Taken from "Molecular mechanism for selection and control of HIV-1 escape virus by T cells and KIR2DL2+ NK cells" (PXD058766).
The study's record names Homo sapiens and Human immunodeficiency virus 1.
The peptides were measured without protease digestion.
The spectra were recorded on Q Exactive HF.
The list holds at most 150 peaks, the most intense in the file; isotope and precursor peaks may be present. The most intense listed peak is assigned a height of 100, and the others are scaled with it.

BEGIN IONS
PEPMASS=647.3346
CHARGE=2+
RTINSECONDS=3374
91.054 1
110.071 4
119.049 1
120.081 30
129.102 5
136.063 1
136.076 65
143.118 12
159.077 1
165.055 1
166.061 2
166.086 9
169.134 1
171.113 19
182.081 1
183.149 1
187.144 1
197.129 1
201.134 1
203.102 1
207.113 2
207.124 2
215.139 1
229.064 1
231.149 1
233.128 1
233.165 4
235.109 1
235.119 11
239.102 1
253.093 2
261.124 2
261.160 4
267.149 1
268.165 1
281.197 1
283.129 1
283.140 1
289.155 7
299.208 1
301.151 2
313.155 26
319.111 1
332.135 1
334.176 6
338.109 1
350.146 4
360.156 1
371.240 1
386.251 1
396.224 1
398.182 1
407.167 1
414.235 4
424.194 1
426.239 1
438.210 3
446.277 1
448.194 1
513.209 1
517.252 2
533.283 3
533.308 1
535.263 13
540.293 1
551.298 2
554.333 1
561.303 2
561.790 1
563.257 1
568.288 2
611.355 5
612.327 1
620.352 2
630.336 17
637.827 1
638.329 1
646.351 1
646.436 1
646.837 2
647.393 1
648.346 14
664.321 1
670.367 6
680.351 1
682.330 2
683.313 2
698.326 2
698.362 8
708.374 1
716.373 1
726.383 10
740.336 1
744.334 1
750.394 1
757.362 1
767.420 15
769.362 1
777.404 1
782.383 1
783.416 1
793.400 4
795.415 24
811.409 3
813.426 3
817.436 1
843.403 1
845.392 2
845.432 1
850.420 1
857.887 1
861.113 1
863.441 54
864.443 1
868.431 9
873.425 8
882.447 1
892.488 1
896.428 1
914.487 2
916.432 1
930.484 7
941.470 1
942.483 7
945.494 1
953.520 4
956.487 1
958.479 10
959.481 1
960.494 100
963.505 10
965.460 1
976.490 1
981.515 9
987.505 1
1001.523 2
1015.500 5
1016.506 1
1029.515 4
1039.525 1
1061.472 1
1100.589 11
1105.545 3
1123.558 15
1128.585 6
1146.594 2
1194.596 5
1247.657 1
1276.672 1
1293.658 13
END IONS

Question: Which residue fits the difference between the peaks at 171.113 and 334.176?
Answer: Taking the difference yields 163.063, in agreement with tyrosine (Y), residue mass 163.063.

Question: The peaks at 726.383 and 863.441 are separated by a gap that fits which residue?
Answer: The spacing of 137.058 matches histidine (H), whose residue mass is 137.059.

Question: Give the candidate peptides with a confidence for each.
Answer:
- VAYPHDGKIFF, 0.99

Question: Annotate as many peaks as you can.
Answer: 166.086 y1, 313.155 y2, 426.239 y3, 554.333 y4, 611.355 y5, 726.383 y6, 863.441 y7, 960.494 y8, 1123.558 y9, 1194.596 y10, 171.113 b2, 334.176 b3, 568.288 b5, 683.313 b6, 740.336 b7, 868.431 b8, 981.515 b9, 1128.585 b10, 708.374 y6-H2O, 845.432 y7-H2O, 942.483 y8-H2O, 1105.545 y9-H2O, 850.420 b8-H2O, 963.505 b9-H2O, 143.118 a2, 540.293 a5, 953.520 a9, 1100.589 a10, 638.329 precursor-H2O 2+, 1293.658 precursor, 207.113 int AY-CO, 207.124 int PH-CO, 233.128 int YP-CO, 233.165 int IF-CO, 235.109 int AY, 235.119 int PH, 253.093 int HD, 261.124 int YP, 261.160 int IF, 299.208 int GKI, 301.151 int DGK, 350.146 int PHD, 398.182 int YPH, 407.167 int PHDG, 414.235 int DGKI, 438.210 int HDGK, 446.277 int GKIF, 513.209 int YPHD, 535.263 int PHDGK, 648.346 int PHDGKI, 110.071 imm H, 120.081 imm F, 136.076 imm Y, 864.443 y7 13C